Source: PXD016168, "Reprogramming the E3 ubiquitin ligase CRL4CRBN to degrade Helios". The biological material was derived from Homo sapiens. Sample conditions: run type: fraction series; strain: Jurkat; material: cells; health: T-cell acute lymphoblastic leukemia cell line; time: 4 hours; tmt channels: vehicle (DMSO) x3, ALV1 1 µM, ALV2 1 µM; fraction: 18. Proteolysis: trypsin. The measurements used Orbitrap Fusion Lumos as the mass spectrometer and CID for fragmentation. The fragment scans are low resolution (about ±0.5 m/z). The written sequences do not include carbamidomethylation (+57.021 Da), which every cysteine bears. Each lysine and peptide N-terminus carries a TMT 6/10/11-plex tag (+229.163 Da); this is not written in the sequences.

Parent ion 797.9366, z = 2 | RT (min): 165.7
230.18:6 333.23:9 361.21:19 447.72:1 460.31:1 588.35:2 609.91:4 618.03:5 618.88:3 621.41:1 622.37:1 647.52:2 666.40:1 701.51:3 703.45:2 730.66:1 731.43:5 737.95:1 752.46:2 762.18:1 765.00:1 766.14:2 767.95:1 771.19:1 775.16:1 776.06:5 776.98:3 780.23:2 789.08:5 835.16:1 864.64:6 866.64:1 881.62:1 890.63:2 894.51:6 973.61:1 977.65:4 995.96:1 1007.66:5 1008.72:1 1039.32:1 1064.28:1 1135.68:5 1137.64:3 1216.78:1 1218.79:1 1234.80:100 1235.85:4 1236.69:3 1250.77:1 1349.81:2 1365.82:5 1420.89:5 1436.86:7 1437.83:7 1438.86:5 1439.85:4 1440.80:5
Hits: {"MPCLYLQTLAR": 0.99}
Intensity explained: 68% | Cleavages seen: 10 of 10 | Taxon: Homo sapiens | Measured neutral mass: 1593.859 Da
Assignments: y4 460.31 | y6 701.51 | y7 864.64 | y8 977.65 | y9 1137.64 | y10 1234.80 | y10²⁺ 618.03 | b1 361.21 | b4 731.43 | b5 894.51 | b6 1007.66 | b7 1135.68 | b8 1236.69 | b9 1349.81 | b10 1420.89 | a1 333.23 | parent-H2O²⁺ 789.08 | b6+i 1008.72 | y10+i 1235.85